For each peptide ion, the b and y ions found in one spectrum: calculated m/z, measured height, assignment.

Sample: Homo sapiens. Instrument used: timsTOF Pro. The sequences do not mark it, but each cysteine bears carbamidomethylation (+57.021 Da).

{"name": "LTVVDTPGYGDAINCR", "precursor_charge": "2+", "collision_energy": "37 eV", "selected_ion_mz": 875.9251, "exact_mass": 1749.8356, "x": [314.21, 335.15, 413.28, 449.19, 528.30, 562.28, 629.35, 633.31, 726.40, 748.34, 783.42, 805.36, 946.49, 968.43, 1003.51, 1025.45, 1118.54, 1122.50, 1189.57, 1223.55, 1302.66, 1338.57, 1437.64, 1536.71, 1576.73], "abundance": [32, 28, 35, 43, 28, 15, 53, 13, 18, 14, 13, 47, 17, 3, 15, 28, 15, 100, 8, 55, 17, 38, 13, 20, 18], "ann": ["b3", "y2", "b4", "y3", "b5", "y4", "b6", "y5", "b7", "y6", "b8", "y7", "b9", "y8", "b10", "y9", "b11", "y10", "b12", "y11", "b13", "y12", "y13", "y14", "b15"]}

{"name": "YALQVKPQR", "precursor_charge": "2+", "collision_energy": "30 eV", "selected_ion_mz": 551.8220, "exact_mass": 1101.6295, "x": [400.23, 476.25, 528.33, 627.39, 755.45, 868.54], "abundance": [85, 77, 100, 80, 23, 44], "ann": ["y3", "b4", "y4", "y5", "y6", "y7"]}

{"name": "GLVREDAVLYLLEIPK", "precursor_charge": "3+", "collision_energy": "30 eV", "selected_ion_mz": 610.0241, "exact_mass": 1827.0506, "x": [357.25, 420.73, 486.29, 494.81, 599.38, 670.35, 712.46, 741.39, 840.46, 841.48, 875.52, 953.54, 988.61, 1116.60], "abundance": [29, 56, 62, 35, 96, 36, 48, 56, 100, 79, 68, 14, 27, 86], "ann": ["y3", "b8^2", "y4", "y8^2", "y5", "b6", "y6", "b7", "b8", "b15^2", "y7", "b9", "y8", "b10"]}

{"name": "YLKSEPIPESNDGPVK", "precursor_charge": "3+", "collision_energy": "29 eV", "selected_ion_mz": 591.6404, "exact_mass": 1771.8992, "x": [343.23, 359.69, 400.26, 405.25, 416.23, 471.73, 492.28, 515.28, 576.80, 621.32, 629.33, 687.33, 716.36, 718.38, 764.37, 831.46, 845.40, 942.45], "abundance": [58, 80, 83, 30, 100, 69, 89, 30, 80, 13, 65, 14, 35, 59, 55, 48, 14, 89], "ann": ["y3", "b6^2", "y4", "b3", "b7^2", "y9^2", "b4", "y5", "y11^2", "b5", "y6", "b12^2", "y7", "b6", "b14^2", "b7", "y8", "y9"]}

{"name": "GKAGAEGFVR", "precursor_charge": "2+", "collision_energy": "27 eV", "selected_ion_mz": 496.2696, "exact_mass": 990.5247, "x": [421.26, 478.28, 571.28, 607.32, 678.36, 718.35, 735.38, 806.42, 817.42], "abundance": [21, 56, 100, 20, 60, 45, 69, 84, 40], "ann": ["y3", "y4", "b7", "y5", "y6", "b8", "y7", "y8", "b9"]}

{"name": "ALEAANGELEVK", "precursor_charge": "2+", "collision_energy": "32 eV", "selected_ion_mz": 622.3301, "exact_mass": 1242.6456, "x": [314.17, 375.22, 385.21, 488.31, 617.35, 674.37, 788.41, 859.45, 930.49, 1059.53], "abundance": [40, 81, 35, 9, 9, 50, 100, 95, 18, 53], "ann": ["b3", "y3", "b4", "y4", "y5", "y6", "y7", "y8", "y9", "y10"]}

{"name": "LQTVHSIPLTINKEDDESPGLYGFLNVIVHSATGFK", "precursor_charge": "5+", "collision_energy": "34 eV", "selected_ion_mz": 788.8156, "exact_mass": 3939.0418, "x": [242.15, 294.18, 374.19, 390.22, 438.75, 452.25, 480.27, 495.29, 579.32, 586.82, 610.32, 666.36, 716.90, 745.41, 747.38, 779.44, 826.94, 845.46, 846.45, 876.49, 883.49, 912.00, 959.53, 960.52, 967.50, 989.58, 1004.04, 1011.01, 1058.60, 1088.05, 1090.63, 1144.59, 1203.71, 1285.73, 1317.75], "abundance": [18, 48, 66, 33, 53, 53, 47, 10, 42, 39, 8, 100, 44, 58, 41, 34, 16, 17, 26, 30, 16, 44, 38, 36, 30, 16, 17, 31, 8, 19, 18, 28, 37, 18, 8], "ann": ["b2", "y2", "y7^2", "b7^2", "b8^2", "y4", "y9^2", "b9^2", "b5", "y11^2", "y6", "b6", "y13^2", "y14^2", "y7", "b7", "y15^2", "b15^2", "y8", "b8", "y16^2", "y17^2", "y9", "y18^2", "b17^2", "b9", "y19^2", "b18^2", "y10", "b20^2", "b10", "b21^2", "b11", "y12", "b12"]}

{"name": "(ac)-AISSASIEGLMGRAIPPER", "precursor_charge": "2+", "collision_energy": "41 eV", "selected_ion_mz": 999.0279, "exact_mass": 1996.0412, "x": [401.20, 401.21, 611.35, 682.39, 1315.67, 1386.70, 1596.84, 1596.85, 1693.89], "abundance": [100, 89, 91, 23, 92, 64, 43, 43, 42], "ann": ["b4", "y3", "y5", "y6", "b13", "b14", "b16", "y15", "b17"]}